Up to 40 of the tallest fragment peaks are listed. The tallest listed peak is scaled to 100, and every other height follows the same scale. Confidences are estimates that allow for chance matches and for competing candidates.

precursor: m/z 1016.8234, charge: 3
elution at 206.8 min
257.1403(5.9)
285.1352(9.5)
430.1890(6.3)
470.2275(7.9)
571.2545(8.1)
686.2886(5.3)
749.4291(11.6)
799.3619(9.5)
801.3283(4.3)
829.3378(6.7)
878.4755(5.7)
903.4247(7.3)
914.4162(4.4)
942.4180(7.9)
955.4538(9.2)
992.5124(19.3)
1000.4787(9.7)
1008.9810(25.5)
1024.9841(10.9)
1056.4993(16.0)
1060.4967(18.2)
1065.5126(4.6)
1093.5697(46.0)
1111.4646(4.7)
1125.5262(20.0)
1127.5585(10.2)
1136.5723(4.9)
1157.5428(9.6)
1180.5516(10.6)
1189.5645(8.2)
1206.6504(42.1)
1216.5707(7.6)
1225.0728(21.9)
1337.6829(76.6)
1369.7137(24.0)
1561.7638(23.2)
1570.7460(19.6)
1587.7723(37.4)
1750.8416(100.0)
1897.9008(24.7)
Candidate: SVETALAQEATGEAESHPLATGVLDYTC(+57.02)K (fairly high, 90%)
Molecular formula: C129H206N34O49S | Theoretical neutral mass: 3047.4394 Da | Precursor error: +3.0 ppm | Explained intensity: 33%
Matched peaks: [(430.1890, "internal QEAT"), (470.2275, "b5-H2O"), (571.2545, "y4"), (686.2886, "y5"), (799.3619, "y6"), (955.4538, "y8"), (1000.4787, "b10"), (1024.9841, "y19^2"), (1056.4993, "y9"), (1060.4967, "y20^2"), (1125.5262, "b23^2"), (1180.5516, "y22-NH3^2"), (1337.6829, "y12"), (1561.7638, "y14")]

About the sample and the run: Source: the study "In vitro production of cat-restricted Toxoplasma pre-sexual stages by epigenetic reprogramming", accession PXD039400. Species listed for the study: Homo sapiens and Toxoplasma gondii RH. The sample: strain: RH AP2XII-1 mAID / AP2XI-2 mAID; material: infected human foreskin fibroblast cells; genotype: AP2XII-1 and AP2XI-2 conditional double knockdown (auxin-inducible degron); treatment: indole-3-acetic acid (AP2 depletion); time: 48 h; medium: DMEM with 10% fetal bovine serum. The proteins underwent trypsin digestion. Spectra from Q Exactive HF.